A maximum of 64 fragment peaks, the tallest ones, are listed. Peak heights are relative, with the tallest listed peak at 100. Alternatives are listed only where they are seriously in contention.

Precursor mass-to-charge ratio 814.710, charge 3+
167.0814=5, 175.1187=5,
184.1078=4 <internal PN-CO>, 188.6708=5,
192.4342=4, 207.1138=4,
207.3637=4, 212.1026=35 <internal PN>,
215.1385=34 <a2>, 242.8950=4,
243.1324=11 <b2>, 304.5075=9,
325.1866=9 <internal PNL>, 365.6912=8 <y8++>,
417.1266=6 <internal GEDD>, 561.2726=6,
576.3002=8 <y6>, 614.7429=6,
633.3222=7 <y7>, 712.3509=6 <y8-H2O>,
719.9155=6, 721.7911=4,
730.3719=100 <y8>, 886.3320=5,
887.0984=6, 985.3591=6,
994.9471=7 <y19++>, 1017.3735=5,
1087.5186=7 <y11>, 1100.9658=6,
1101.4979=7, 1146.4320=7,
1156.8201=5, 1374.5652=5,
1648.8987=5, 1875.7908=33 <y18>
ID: LEPNLGEDDEDKDLEPGPSGTSK
Confidence: 0.90
Mods: none | Calculated monoisotopic mass: 2441.1082 Da | Share of listed intensity explained: 69% | Cleavages seen: 7 of 22 | Source protein: Symplekin (SYMPK, Q92797) | Location: 362-384 | Species: Homo sapiens

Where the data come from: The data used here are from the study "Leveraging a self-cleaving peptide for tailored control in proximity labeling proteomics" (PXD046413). Material from Homo sapiens was analysed. Conditions of this sample: material: cells; extract: streptavidin pull-down of biotinylated proteins. Digestion of the proteins employed trypsin. Acquired on Q Exactive HF. Fragment peaks have been charge-reduced to 1+ wherever their charge could be determined.